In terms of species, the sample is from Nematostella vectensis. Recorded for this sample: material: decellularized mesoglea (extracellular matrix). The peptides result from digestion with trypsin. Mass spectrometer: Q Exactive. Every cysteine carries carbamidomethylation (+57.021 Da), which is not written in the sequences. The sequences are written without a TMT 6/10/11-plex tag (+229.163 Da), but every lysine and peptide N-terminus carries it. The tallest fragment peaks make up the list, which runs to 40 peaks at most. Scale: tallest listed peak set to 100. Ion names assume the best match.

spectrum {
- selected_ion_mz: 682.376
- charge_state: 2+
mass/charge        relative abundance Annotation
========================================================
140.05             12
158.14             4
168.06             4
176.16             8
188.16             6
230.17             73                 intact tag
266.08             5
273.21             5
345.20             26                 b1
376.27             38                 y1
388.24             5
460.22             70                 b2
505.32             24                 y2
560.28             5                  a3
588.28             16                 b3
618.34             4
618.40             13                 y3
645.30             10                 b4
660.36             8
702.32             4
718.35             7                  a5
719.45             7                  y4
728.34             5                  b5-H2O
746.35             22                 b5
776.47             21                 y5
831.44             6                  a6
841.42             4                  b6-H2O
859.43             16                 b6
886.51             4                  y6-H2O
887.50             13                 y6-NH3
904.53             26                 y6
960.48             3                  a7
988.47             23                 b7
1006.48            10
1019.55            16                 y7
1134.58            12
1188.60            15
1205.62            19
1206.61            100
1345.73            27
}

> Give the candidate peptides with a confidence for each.
#1 DDQGTIEK - 99%

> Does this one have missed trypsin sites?
Zero.

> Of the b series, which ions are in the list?
b1, b2, b3, b4, b5, b6 and b7.

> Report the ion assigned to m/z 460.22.
m/z 460.22 represents b2, namely the first 2 residues (DD), charge 1+.